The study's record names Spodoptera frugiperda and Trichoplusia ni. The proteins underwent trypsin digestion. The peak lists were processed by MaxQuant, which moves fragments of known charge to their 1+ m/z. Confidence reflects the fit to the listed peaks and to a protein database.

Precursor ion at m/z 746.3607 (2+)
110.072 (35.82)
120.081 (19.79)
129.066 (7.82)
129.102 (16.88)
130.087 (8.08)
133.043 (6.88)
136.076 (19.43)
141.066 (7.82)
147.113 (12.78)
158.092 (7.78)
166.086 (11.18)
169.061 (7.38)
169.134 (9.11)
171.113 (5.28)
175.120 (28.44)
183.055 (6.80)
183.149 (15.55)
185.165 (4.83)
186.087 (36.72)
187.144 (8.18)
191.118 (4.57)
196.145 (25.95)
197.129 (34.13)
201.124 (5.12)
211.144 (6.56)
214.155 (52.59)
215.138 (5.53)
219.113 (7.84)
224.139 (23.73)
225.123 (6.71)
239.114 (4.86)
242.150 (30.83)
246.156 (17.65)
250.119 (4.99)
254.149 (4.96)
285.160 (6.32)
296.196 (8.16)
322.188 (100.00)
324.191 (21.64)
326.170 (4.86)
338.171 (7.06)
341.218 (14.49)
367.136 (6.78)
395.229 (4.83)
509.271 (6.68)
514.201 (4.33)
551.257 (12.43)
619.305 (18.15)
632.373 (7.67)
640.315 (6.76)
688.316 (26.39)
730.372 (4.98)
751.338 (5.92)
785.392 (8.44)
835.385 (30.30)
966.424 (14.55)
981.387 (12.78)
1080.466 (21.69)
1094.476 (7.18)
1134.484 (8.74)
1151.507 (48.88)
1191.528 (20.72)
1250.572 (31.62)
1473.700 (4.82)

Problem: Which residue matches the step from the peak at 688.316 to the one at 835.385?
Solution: Observed 147.069, residue mass 147.068, matched to phenylalanine (F).

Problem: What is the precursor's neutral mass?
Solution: It is 1490.707 Da, since (m/z − 1.00728) × 2 gives that value.

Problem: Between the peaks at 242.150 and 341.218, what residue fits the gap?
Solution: The observed gap, 99.068, agrees with the residue mass of valine (V), 99.068.

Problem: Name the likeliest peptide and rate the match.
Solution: {"QLVANMFHNDFR": 0.99}

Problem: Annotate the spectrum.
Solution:
- immonium H, 110.072
- immonium F, 120.081
- y(1)-NH3+, 158.092
- int(VA), 171.113
- y(1)+, 175.120
- int(AN), 186.087
- a(2)+, 214.155
- b(2)-H2O+, 224.139
- b(2)-NH3+, 225.123
- b(2)+, 242.150
- y(2)+, 322.188
- b(3)-NH3+, 324.191
- b(3)+, 341.218
- int(HND), 367.136
- b(4)-NH3+, 395.229
- b(5)-NH3+, 509.271
- int(FHND), 514.201
- y(4)+, 551.257
- b(6)-NH3+, 640.315
- y(5)+, 688.316
- y(6)+, 835.385
- y(7)+, 966.424
- y(8)+, 1080.466
- y(9)-NH3+, 1134.484
- y(9)+, 1151.507
- y(10)+, 1250.572

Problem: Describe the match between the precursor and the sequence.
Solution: By calculation the m/z is 746.3617, which means an error of -1.4 ppm.